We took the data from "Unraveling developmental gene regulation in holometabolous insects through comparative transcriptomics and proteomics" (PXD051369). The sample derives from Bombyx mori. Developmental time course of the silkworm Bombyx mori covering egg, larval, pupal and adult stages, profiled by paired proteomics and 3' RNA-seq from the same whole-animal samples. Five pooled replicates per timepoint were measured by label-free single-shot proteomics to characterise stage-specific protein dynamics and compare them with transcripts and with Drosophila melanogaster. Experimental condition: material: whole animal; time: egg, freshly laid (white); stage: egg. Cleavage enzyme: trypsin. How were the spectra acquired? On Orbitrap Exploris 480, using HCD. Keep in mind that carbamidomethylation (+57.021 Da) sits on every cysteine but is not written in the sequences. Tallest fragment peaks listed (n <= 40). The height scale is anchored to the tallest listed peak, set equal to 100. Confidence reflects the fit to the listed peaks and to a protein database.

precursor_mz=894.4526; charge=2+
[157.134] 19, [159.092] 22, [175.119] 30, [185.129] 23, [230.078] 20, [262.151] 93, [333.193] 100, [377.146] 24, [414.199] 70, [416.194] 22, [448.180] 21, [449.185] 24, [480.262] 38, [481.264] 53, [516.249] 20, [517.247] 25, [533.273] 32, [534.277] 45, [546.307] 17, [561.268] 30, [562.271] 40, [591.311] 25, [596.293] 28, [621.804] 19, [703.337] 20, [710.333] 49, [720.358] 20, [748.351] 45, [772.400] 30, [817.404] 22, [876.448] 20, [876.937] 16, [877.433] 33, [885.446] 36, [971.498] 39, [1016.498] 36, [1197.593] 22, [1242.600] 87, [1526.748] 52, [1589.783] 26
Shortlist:
- (+42.01)-RYALPEGAAPETVESR (highly likely)
Molecular formula: C77H122N22O27
Mass error: +3.2 ppm
Intensity explained: 44%
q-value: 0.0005
Measured neutral mass: 1786.891 Da
Explained peaks:
[157.134] 19 <AL-CO internal>, [159.092] 22 <?>, [175.119] 30 <y(1)>, [185.129] 23 <AL internal>, [230.078] 20 <?>, [262.151] 93 <y(2)>, [333.193] 100 <?>, [377.146] 24 <?>, [414.199] 70 <?>, [416.194] 22 <b(3)-NH3>, [448.180] 21 <?>, [449.185] 24 <?>, [480.262] 38 <?>, [481.264] 53 <?>, [516.249] 20 <?>, [517.247] 25 <?>, [533.273] 32 <?>, [534.277] 45 <?>, [546.307] 17 <b(4)>, [561.268] 30 <?>, [562.271] 40 <?>, [591.311] 25 <y(5)>, [596.293] 28 <?>, [621.804] 19 <y(12) 2+>, [703.337] 20 <?>, [710.333] 49 <?>, [720.358] 20 <y(6)>, [748.351] 45 <?>, [772.400] 30 <b(6)>, [817.404] 22 <y(7)>, [876.448] 20 <?>, [876.937] 16 <?>, [877.433] 33 <?>, [885.446] 36 <p-H2O 2+>, [971.498] 39 <b(9)>, [1016.498] 36 <y(10)>, [1197.593] 22 <b(11)>, [1242.600] 87 <y(12)>, [1526.748] 52 <b(14)>, [1589.783] 26 <y(15)>